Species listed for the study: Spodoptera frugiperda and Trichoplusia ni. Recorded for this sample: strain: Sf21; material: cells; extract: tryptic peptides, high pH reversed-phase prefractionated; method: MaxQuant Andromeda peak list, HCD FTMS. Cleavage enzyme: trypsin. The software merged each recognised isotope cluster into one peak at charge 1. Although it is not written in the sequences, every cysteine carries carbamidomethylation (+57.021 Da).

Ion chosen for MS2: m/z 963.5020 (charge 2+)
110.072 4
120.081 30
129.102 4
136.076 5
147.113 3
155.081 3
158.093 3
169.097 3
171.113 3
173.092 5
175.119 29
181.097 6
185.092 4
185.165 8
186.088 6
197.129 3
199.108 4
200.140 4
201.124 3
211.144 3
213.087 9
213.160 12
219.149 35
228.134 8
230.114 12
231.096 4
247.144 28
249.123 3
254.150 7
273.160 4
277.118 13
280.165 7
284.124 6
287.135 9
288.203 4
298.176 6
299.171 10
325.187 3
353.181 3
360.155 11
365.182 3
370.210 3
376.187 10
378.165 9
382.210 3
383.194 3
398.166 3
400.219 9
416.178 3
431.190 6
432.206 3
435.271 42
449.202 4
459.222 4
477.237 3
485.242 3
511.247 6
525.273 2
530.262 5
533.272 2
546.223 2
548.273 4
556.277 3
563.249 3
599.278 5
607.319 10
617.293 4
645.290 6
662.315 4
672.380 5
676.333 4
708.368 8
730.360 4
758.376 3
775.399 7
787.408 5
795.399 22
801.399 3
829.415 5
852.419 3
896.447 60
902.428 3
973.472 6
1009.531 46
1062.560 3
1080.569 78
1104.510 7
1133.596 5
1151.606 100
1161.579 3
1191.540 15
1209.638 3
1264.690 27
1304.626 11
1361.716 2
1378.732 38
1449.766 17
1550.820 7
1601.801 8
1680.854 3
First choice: VFETANLAAITSTGDFLR, 99%
PTMs: none; Error: +0.0 ppm; Bond coverage: 15 of 17; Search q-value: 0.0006; Neutral mass: 1924.989 Da
Interpreted peaks: {"Imm-F": 120.081, "internal TA-H2O": 155.081, "y1-NH3": 158.093, "internal TA": 173.092, "y1": 175.119, "internal AN": 186.088, "internal NL-CO": 200.140, "internal ET-H2O": 213.087, "a2": 219.149, "internal NL": 228.134, "internal ET": 231.096, "b2": 247.144, "internal FE-CO": 249.123, "internal FE": 277.118, "internal TAN": 287.135, "y2": 288.203, "internal ANL": 299.171, "internal FET-H2O": 360.155, "internal ANLA": 370.210, "b3": 376.187, "internal FET": 378.165, "internal TANL": 400.219, "internal ETAN": 416.178, "y3": 435.271, "internal FETA": 449.202, "b4-H2O": 459.222, "b4": 477.237, "b5-H2O": 530.262, "y4-NH3": 533.272, "b5": 548.273, "y5": 607.319, "b6-NH3": 645.290, "b6": 662.315, "y6": 708.368, "b7-NH3": 758.376, "b7": 775.399, "y7": 795.399, "b8-NH3": 829.415, "y8": 896.447, "y9": 1009.531, "y10-H2O": 1062.560, "y10": 1080.569, "y11-H2O": 1133.596, "y11": 1151.606, "y12": 1264.690, "y13-NH3": 1361.716, "y13": 1378.732, "y14": 1449.766, "y15": 1550.820}